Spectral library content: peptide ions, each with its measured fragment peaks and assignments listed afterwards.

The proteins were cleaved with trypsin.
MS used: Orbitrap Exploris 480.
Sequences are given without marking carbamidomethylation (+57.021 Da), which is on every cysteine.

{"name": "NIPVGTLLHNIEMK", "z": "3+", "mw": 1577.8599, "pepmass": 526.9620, "ms2": [[110.071,10,"imm H"],[120.081,14],[129.102,13,"y1-H2O"],[130.086,8,"y1-NH3"],[136.076,9],[141.102,11],[147.113,15,"y1"],[155.118,16],[157.134,2],[159.092,2],[161.092,2],[169.134,43,"int(PV-CO)"],[175.119,3],[183.113,16],[183.149,16,"int(IP-CO)"],[185.128,3],[197.129,15,"int(PV)"],[199.181,3],[200.139,100,"a2"],[201.123,2],[211.144,9,"int(IP)"],[215.139,2,"int(TL)"],[228.135,14,"b2"],[240.134,2,"int(VGT-H2O)"],[243.134,2,"int(IE)"],[254.150,11,"int(PVG)"],[258.145,3,"int(VGT)"],[260.143,2,"y2-H2O"],[272.161,2,"int(GTL)"],[278.154,18,"y2"],[311.146,2],[324.228,3],[337.187,4],[339.275,4],[343.233,6],[355.198,5,"int(PVGT)"],[357.177,2,"int(NIE)"],[365.193,4,"int(LHN)"],[371.312,3],[386.241,3],[389.185,4,"y3-H2O"],[396.224,3],[407.197,4,"y3"],[412.753,2],[414.235,2],[428.250,3],[440.288,3],[450.271,3],[468.282,3,"int(PVGTL)"],[478.276,3,"int(LLHN)"],[488.290,14],[494.234,5,"int(HNIE)"],[494.308,2],[498.349,2],[499.323,2],[503.211,3],[508.332,3],[509.310,2],[520.279,3,"y4"],[522.305,3],[566.355,2],[581.365,3,"int(PVGTLL)"],[607.319,2],[617.338,2],[625.276,3],[629.327,2],[633.339,2],[634.323,17,"y5"],[636.347,7],[690.427,2],[718.424,6],[721.437,2],[730.420,9],[735.413,2],[749.431,6],[754.365,2],[771.382,42,"y6"],[809.403,2],[832.467,16],[843.501,21],[878.474,14],[884.466,27,"y7"],[917.557,4,"a9"],[945.554,8,"b9"],[956.589,6],[977.539,6],[997.550,15,"y8"],[1009.516,5],[1033.676,10],[1053.699,7],[1074.594,24],[1098.602,8,"y9"],[1137.599,12,"y10-H2O"],[1155.619,80,"y10"],[1205.637,3],[1236.685,5,"y11-H2O"],[1254.689,34,"y11"],[1256.685,2],[1333.728,7,"y12-H2O"],[1351.739,41,"y12"]]}
How sure: confident

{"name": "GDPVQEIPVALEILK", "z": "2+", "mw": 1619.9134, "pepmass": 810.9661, "ms2": [[115.087,2],[120.081,2],[129.102,2,"y1-H2O"],[136.076,2],[147.113,2,"y1"],[169.133,20,"int(PV-CO)"],[173.056,1,"b2"],[197.128,9,"int(PV)"],[228.135,1,"int(VQ)"],[240.098,1,"int(QE-H2O)"],[243.134,1,"int(EI)"],[258.109,6,"int(QE)"],[260.197,3,"y2"],[268.166,4,"int(PVA)"],[270.109,14,"b3"],[301.114,1],[314.171,2,"int(ALE)"],[325.187,14,"int(PVQ)"],[341.182,6,"a4"],[353.182,2,"int(QEI-H2O)"],[353.255,1],[354.164,1],[356.218,1,"int(LEI)"],[357.177,1,"int(VQE)"],[369.177,6,"b4"],[371.193,5,"int(QEI)"],[373.281,3,"y3"],[381.250,4,"int(IPVA)"],[426.234,1],[427.257,2,"int(ALEI)"],[427.302,2],[430.156,2],[454.229,17,"int(PVQE)"],[480.208,2,"b5-NH3"],[482.297,2],[492.281,2],[497.235,4,"b5"],[502.323,5,"y4"],[510.292,17,"int(PVALE)"],[522.291,1],[525.230,2],[539.319,2],[543.239,2],[550.285,2],[567.314,7,"int(PVQEI)"],[595.383,2],[608.267,1,"b6-H2O"],[609.250,2,"b6-NH3"],[615.406,5,"y5"],[621.324,2],[623.376,19,"int(PVALEI)"],[626.277,13,"b6"],[638.350,1],[686.444,8,"y6"],[694.340,1],[708.466,2],[721.351,1,"b7-H2O"],[722.343,1],[734.406,1],[736.460,9],[739.361,7,"b7"],[752.419,4],[785.512,2,"y7"],[865.499,3],[880.476,3],[882.565,100,"y8"],[993.562,3],[995.649,22,"y9"],[1076.593,1],[1106.676,3,"y10-H2O"],[1124.691,27,"y10"],[1234.740,9,"y11-H2O"],[1235.725,19,"y11-NH3"],[1252.750,28,"y11"],[1351.821,6,"y12"],[1431.843,2,"y13-NH3"],[1448.866,5,"y13"]]}
How sure: confident

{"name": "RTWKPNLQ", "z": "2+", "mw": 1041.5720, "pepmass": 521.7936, "ms2": [[110.071,55],[112.087,2,"imm R-NH3"],[113.071,4],[120.081,4],[129.102,19],[130.050,7,"y1-NH3"],[130.086,4],[136.076,4],[138.066,3],[141.066,2],[141.102,2],[147.076,20,"y1"],[147.113,7],[157.109,3],[157.133,11],[158.092,9],[175.119,9],[178.134,2],[185.128,5],[186.087,3],[197.103,2],[202.082,2],[209.140,2],[212.103,14],[219.080,2],[223.156,26],[225.098,16],[229.165,5],[251.151,23],[256.166,2],[258.157,2,"b2"],[259.122,3],[260.161,11,"y2"],[280.165,3],[308.116,2],[322.187,4],[325.187,9,"int(PNL)"],[335.194,3,"b5++"],[356.138,3],[367.208,2],[370.171,3],[391.233,3],[400.211,3],[416.239,3,"a3"],[436.254,3],[439.753,5,"b7-H2O++"],[444.235,16,"b3"],[454.228,4,"y4-NH3"],[457.271,3],[459.246,3],[461.261,13],[463.272,3],[464.260,3],[471.256,15,"y4"],[503.207,8],[503.273,2],[512.775,2],[517.308,2],[555.303,8,"b4-NH3"],[572.330,46,"b4"],[575.350,4],[646.385,5],[650.325,6],[657.415,2],[670.343,3],[671.386,3],[683.362,5],[685.413,5],[721.363,12],[728.405,60],[738.403,14],[743.442,23],[755.430,5,"a6"],[766.400,44,"b6-NH3"],[782.430,2],[783.426,31,"b6"],[792.403,36],[797.379,2],[808.418,3],[841.489,27],[851.482,24],[858.421,10],[858.444,3],[859.459,2],[868.516,100,"a7"],[871.428,3],[879.481,22,"b7-NH3"],[894.455,2],[895.443,3],[896.512,27,"b7"],[905.488,16],[907.481,2],[914.532,11],[915.444,2],[978.548,20],[997.553,4],[1008.521,4],[1025.551,30],[1042.572,93,"precursor"],[1199.684,3]]}
How sure: confident